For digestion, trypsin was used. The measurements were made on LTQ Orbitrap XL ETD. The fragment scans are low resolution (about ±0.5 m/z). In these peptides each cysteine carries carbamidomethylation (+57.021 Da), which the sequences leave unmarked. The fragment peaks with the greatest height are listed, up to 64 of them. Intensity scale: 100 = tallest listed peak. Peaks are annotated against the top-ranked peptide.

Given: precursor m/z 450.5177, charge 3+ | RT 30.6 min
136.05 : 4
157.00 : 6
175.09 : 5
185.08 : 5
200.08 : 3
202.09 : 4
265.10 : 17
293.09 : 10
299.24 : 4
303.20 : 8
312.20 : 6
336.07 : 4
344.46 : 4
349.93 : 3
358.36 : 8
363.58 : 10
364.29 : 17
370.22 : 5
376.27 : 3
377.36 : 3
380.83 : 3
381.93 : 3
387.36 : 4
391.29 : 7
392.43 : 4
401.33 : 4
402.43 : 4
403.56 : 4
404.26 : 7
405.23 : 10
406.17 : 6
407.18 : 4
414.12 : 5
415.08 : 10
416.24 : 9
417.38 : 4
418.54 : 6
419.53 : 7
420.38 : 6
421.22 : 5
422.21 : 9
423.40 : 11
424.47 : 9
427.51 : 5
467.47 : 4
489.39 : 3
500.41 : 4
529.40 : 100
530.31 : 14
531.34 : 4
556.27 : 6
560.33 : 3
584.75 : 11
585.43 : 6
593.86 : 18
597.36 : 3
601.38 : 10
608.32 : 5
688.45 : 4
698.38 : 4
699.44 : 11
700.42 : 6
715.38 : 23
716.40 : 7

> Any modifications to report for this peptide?
None.

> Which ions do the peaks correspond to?
529.40 [y8^2+], 593.86 [y9^2+], 265.10 [a2], 584.75 [y9-H2O^2+], 293.09 [b2], 556.27 [y4], 312.20 [y2], 175.09 [y1]

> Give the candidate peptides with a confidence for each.
YEGEWEEDHR (99%)

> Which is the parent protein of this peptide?
MORN repeat-containing protein 1 (TCDM_02092, V5BX28), residues 181 to 190.